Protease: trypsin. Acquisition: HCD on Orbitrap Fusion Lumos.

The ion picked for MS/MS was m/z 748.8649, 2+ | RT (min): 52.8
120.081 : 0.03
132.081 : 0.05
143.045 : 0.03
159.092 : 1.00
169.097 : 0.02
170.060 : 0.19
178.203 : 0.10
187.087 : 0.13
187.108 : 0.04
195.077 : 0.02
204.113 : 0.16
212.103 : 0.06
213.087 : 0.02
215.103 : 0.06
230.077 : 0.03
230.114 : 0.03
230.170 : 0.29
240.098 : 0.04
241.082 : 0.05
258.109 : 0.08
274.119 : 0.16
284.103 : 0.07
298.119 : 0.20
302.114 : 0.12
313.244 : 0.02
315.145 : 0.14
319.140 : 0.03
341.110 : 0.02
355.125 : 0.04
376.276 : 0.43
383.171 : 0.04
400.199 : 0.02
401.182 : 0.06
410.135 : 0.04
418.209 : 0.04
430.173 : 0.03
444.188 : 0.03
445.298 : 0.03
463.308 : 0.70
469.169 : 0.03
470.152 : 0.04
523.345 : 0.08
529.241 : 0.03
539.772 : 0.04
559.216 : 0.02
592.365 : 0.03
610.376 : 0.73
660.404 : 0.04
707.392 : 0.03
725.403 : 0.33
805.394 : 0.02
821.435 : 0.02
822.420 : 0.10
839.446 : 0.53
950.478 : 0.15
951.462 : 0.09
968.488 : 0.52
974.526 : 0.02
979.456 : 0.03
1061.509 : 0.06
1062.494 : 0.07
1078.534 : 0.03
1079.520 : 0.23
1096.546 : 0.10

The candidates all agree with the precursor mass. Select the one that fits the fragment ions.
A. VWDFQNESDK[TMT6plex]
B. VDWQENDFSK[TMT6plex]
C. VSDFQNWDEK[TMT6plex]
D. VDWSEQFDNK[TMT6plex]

Chosen: B (VDWQENDFSK[TMT6plex]).

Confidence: firm, 99%
What each peak is: 120.081 (imm(F)); 159.092 (imm(W)); 187.108 (a2); 215.103 (b2); 230.077 (int(ND)); 230.114 (int(QE-CO)); 230.170 (whole tag); 240.098 (int(QE-H2O)); 258.109 (int(QE)); 274.119 (int(DW-CO)); 302.114 (int(DW)); 315.145 (int(WQ)); 376.276 (y1); 383.171 (b3-H2O); 401.182 (b3); 430.173 (int(DWQ)); 444.188 (int(WQE)); 445.298 (y2-H2O); 463.308 (y2); 529.241 (b4); 539.772 (y7-H2O^2+); 559.216 (int(DWQE)); 592.365 (y3-H2O); 610.376 (y3); 707.392 (y4-H2O); 725.403 (y4); 821.435 (y5-H2O); 822.420 (y5-NH3); 839.446 (y5); 950.478 (y6-H2O); 951.462 (y6-NH3); 968.488 (y6); 1078.534 (y7-H2O); 1079.520 (y7-NH3); 1096.546 (y7)